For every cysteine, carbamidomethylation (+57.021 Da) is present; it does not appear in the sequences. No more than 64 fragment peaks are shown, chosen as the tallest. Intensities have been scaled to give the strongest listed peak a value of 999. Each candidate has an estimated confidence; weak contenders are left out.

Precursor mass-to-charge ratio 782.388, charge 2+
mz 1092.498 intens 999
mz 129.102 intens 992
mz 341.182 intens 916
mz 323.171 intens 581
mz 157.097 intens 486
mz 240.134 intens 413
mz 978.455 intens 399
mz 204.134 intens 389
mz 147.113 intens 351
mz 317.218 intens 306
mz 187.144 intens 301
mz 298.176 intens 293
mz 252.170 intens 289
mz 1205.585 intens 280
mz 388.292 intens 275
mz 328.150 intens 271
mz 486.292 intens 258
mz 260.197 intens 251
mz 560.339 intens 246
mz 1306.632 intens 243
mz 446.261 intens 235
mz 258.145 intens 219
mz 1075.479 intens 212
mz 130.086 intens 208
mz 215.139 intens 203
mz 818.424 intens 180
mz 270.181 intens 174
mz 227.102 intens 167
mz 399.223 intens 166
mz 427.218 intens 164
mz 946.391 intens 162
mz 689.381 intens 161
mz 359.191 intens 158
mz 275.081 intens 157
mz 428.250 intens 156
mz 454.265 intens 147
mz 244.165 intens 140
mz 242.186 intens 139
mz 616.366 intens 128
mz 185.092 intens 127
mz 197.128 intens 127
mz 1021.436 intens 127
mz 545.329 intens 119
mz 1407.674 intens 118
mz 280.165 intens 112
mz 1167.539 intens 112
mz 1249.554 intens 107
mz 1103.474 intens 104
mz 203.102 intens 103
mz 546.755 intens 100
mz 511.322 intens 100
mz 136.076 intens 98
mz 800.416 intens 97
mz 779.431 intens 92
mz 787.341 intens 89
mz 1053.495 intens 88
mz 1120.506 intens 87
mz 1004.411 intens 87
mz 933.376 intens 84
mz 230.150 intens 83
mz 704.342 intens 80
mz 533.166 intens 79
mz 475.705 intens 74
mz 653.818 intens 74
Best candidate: (+43.01)-LTTINCEEGDKLK (confidence 99%)
Modified residues: carbamylation on the N-terminus
Theoretical neutral mass: 1562.7610 Da
Explained intensity: 64%
Cleavages seen: 11 of 12
Taxon: Homo sapiens
Stretches of unproven order: G9-D10
Explained peaks: 147.113 = y1 | 260.197 = y2 | 388.292 = y3 | 560.339 = y5 | 689.381 = y6 | 818.424 = y7 | 978.455 = y8 | 1092.498 = y9 | 546.755 = y9²⁺ | 1205.585 = y10 | 1306.632 = y11 | 653.818 = y11²⁺ | 1407.674 = y12 | 704.342 = y12²⁺ | 157.097 = b1 | 258.145 = b2 | 359.191 = b3 | 130.086 = y1-NH3 | 242.186 = y2-H2O | 486.292 = y4-NH3 | 800.416 = y7-H2O | 1075.479 = y9-NH3 | 240.134 = b2-H2O | 341.182 = b3-H2O | 454.265 = b4-H2O | 129.102 = a1 | 230.150 = a2 | 185.092 = internal TT-H2O | 187.144 = internal TI-CO | 197.128 = internal TI-H2O | 203.102 = internal TT | 215.139 = internal TI | 275.081 = internal NC | 533.166 = internal NCEE

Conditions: The biological material was derived from Homo sapiens. Conditions of this sample: clinical group: histologically normal; time: adult; material: natural killer cells; extract: basic reversed-phase peptide fractionation; method: basic reversed-phase fractionation, LTQ Orbitrap Elite; fraction: 22. Digest: trypsin. The technique used to fragment the peptides was HCD.